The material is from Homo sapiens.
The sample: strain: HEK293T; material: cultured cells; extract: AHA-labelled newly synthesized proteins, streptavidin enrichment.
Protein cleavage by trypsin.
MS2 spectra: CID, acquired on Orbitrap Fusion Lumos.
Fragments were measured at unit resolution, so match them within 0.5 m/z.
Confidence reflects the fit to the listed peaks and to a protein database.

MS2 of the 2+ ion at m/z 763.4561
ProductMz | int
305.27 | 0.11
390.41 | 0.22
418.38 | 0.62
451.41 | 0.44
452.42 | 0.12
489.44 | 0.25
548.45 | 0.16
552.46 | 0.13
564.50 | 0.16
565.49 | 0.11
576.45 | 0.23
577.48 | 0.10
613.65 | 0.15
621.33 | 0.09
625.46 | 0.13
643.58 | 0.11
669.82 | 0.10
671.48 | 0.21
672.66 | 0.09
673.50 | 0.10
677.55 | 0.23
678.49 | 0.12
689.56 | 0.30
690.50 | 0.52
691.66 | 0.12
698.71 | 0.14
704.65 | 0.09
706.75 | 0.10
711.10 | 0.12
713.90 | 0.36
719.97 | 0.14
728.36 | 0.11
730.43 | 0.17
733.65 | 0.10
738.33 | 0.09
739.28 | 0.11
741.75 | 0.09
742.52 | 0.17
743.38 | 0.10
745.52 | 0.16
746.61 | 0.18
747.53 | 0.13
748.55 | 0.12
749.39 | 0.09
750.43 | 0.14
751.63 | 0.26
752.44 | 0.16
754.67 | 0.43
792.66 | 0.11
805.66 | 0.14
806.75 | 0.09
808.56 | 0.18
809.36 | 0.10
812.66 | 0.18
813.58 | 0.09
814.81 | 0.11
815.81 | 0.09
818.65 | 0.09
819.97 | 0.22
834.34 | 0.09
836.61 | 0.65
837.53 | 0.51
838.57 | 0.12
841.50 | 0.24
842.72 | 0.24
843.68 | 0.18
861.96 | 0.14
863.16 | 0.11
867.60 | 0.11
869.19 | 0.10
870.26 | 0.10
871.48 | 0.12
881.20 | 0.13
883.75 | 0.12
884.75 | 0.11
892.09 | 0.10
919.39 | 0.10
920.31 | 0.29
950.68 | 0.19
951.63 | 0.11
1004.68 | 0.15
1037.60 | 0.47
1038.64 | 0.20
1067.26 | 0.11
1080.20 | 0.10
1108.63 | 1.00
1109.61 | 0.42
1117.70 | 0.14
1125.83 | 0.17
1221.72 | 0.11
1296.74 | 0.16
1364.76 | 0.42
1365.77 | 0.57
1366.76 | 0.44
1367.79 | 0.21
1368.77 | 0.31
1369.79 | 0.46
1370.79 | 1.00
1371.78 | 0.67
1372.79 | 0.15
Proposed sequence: [TMTpro]-LASLFPALFSR
Confidence in the match: 99%
Modifications: a TMTpro tag on the N-terminus
Calculated monoisotopic mass: 1524.8989 Da
Precursor error: -0.8 ppm
Bond coverage: 7 of 10
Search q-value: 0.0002
Species: Homo sapiens
Observed mass: 1524.898 Da
Order taken from the database: P6-A7, F9-R11
What each peak is:
* 390.41 = a1+
* 418.38 = b1+
* 489.44 = b2+
* 548.45 = a3+
* 576.45 = b3+
* 577.48 = b3+ isotope
* 671.48 = b4-H2O+
* 672.66 = b4-H2O+ isotope
* 689.56 = b4+
* 690.50 = y6+
* 691.66 = y6+ isotope
* 754.67 = p-H2O++
* 836.61 = b5+
* 837.53 = y7+
* 838.57 = y7+ isotope
* 950.68 = y8+
* 951.63 = y8+ isotope
* 1004.68 = b7+
* 1037.60 = y9+
* 1038.64 = y9+ isotope
* 1108.63 = y10+
* 1109.61 = y10+ isotope
* 1117.70 = b8+